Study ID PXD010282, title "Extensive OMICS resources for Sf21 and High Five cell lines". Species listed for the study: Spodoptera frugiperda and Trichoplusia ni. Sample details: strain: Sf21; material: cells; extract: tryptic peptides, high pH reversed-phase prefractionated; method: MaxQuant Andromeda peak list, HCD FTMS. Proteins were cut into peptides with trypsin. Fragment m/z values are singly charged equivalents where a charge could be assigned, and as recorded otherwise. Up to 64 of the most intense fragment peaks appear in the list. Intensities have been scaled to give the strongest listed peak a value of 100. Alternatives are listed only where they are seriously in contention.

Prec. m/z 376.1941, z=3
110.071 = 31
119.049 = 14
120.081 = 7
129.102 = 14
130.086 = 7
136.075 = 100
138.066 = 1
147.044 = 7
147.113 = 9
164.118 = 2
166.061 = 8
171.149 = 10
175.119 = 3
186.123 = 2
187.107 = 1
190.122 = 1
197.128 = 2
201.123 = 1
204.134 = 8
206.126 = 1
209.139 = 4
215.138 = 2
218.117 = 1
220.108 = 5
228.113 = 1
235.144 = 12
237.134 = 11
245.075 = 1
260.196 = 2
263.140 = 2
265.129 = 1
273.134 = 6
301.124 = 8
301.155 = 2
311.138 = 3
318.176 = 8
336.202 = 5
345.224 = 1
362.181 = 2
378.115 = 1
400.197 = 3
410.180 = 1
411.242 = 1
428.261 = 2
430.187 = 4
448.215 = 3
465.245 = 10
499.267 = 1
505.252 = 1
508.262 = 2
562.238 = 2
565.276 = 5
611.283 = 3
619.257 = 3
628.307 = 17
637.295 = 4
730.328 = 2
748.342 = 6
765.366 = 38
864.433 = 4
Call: YVVHYFNGK (99%)
Modifications: none
Molecular formula: C55H75N13O13
Theoretical neutral mass: 1125.5607 Da
Explained intensity: 74%
Backbone bonds with an ion: 7 of 8
Precursor neutral mass: 1125.560 Da
Labelled peaks: 110.071 = imm(H) | 120.081 = imm(F) | 129.102 = y1-H2O | 130.086 = y1-NH3 | 136.075 = imm(Y) | 147.113 = y1 | 186.123 = y2-H2O | 187.107 = y2-NH3 | 204.134 = y2 | 209.139 = internal-VH-CO | 235.144 = a2 | 237.134 = internal-VH | 263.140 = b2 | 311.138 = internal-YF | 318.176 = y3 | 336.202 = internal-VVH | 400.197 = internal-VHY | 448.215 = y4-NH3 | 465.245 = y4 | 499.267 = b4 | 562.238 = internal-HYFN | 611.283 = y5-NH3 | 628.307 = y5 | 748.342 = y6-NH3 | 765.366 = y6 | 864.433 = y7